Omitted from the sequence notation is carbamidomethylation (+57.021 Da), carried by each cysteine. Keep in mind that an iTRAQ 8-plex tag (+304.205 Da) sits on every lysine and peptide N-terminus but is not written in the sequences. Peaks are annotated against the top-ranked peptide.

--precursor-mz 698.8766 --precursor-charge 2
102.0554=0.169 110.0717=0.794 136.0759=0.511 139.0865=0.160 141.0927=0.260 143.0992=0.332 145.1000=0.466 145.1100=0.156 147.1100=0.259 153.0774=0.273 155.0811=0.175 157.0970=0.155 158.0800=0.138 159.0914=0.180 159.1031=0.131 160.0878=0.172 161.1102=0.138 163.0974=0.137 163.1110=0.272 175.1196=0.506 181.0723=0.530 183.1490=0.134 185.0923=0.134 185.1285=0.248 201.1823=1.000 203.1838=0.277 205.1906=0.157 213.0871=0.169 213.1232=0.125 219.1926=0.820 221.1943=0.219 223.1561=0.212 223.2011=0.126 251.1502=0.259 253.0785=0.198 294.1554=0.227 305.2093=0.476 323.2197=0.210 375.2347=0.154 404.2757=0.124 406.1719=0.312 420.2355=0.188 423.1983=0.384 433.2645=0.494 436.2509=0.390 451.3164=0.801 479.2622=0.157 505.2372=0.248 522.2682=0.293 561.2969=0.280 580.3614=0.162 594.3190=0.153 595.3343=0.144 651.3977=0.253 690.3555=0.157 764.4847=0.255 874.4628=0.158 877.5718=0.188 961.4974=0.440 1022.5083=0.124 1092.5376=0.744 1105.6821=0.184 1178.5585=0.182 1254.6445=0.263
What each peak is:
175.1196: y_1 +R
375.2347: y_3 +IS
561.2969: y_5 +GE
690.3555: y_6 +E
874.4628: y_8 +AL
961.4974: y_9 +S
436.2509: b_1 +M
594.3190: b_3 +SA
1022.5083: b_7
102.0554: immonium E
Putative IDs:
  MSALEGEISR (confidence 0.90)
Modifications: only the fixed ones | Formula: C51[13C]7H101N16[15N]O20S | Calculated monoisotopic mass: 1395.7335 Da | Explained intensity: 14% | Protein: Armadillo-like helical domain-containing protein (C7M84_003256, A0A423TNK7) | Position in protein: 84-93 | Stretches of unproven order: G6-E7, I8-S9

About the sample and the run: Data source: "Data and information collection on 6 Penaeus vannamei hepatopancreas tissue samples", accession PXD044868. Source organism: Penaeus vannamei. Recorded for this sample: material: hepatopancreas; treatment: white spot syndrome virus infection; time: 12 h post infection. For digestion, trypsin was used. Instrument | Q Exactive HF.